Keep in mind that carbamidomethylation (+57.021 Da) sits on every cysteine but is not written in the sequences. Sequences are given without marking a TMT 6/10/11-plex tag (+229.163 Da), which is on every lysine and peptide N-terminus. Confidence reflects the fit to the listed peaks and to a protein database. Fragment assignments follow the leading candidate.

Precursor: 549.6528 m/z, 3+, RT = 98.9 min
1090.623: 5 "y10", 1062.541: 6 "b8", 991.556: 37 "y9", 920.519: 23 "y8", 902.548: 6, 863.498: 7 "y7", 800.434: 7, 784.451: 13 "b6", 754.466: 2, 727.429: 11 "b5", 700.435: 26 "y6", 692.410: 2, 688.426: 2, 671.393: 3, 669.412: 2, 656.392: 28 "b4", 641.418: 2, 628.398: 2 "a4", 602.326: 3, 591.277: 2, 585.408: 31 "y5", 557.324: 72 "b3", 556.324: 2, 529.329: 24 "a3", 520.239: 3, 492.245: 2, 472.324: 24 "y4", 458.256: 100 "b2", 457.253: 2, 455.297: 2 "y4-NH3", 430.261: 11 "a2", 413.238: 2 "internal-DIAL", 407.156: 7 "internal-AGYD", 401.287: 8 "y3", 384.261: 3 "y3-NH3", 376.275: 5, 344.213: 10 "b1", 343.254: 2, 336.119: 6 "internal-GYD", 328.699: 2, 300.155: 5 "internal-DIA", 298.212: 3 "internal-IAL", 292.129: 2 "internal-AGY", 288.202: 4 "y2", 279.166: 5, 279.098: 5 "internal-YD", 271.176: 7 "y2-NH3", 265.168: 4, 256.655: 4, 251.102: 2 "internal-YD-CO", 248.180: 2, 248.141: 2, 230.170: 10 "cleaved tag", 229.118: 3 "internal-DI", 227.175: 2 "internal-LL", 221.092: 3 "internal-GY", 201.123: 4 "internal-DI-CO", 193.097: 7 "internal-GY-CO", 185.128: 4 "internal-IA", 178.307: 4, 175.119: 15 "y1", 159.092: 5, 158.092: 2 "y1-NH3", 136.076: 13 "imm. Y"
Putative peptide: NNVVAGYDIALLR
Confidence: 99%
Molecular formula: C71[13C]4H124N19[15N]O21
Calculated monoisotopic mass: 1645.9354 Da
Bonds covered: 12 of 12
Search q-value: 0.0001
Protein match: Chymotrypsin-like elastase family member 1 (Cela1, Q91X79)

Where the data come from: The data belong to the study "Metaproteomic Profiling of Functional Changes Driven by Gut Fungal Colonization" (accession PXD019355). Organism of origin: Mus musculus. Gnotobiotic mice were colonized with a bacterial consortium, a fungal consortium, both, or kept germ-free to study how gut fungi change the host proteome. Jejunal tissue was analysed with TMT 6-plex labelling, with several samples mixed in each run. Conditions of this sample: material: jejunal tissue. The protease here was trypsin. Mass spectrometer: Orbitrap Fusion Lumos. Fragmentation method: HCD.